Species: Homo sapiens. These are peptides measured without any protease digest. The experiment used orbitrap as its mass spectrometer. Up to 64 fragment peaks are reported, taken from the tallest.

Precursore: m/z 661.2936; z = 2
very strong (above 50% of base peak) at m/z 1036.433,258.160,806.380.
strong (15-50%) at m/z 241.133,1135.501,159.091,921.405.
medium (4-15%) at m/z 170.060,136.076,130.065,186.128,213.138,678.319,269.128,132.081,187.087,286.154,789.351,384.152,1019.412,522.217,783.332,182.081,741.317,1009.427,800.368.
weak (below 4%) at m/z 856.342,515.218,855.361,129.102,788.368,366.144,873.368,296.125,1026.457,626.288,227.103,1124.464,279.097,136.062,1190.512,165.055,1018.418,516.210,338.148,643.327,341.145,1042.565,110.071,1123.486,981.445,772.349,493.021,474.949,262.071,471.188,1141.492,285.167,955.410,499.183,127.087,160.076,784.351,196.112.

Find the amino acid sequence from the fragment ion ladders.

The precursor ion at m/z 661.2936 carries charge 2+, so its neutral mass is 1320.573 Da.

y series | from C-terminus | start H2O + H+ (19.018):
y1 182.081: +163.063 = Y
y2 296.125: +114.044 = N
y4 522.217: +226.092 = a gap that could be E + P
y5 678.319: +156.102 = R
y6 806.380: +128.061 = Q
y7 921.405: +115.025 = D
y8 1036.433: +115.028 = D
y9 1135.501: +99.068 = V
Delta mass, final y ion to intact peptide (MH+): 186.08 = W

b series, N-terminal residue first, counted from a proton (1.007):
b2 286.154: +285.147 = a gap that could be E + R, or V + W
b4 516.210: +230.056 = tentatively D + D
b6 800.368: +284.158 = a gap that could be Q + R
b8 1026.457: +226.089 = a gap that could be E + P
From the last b ion to the whole peptide (MH+ - H2O): 277.11 = a gap that could be N + Y

These singly charged ions give only part of the sequence: WVDDQR{226.089}NY.

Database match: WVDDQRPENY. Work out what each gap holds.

PE weighs 226.095, for the gap of 226.089.
Its calculated mass is 1320.573 Da, and the precursor gives 1320.573.

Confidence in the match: almost certain, 99%
Peaks accounted for: 182.081 y1, 296.125 y2, 522.217 y4, 678.319 y5, 806.380 y6, 921.405 y7, 1036.433 y8, 1135.501 y9, 286.154 b2, 516.210 b4, 800.368 b6, 1026.457 b8, 279.097 y2-NH3, 788.368 y6-H2O, 789.351 y6-NH3, 1018.418 y8-H2O, 1019.412 y8-NH3, 783.332 b6-NH3, 1009.427 b8-NH3, 1123.486 b9-NH3, 258.160 a2, 227.103 internal PE, 285.167 internal QR, 341.145 internal PEN, 515.218 internal DDQR, 136.076 imm(Y), 159.091 imm(W)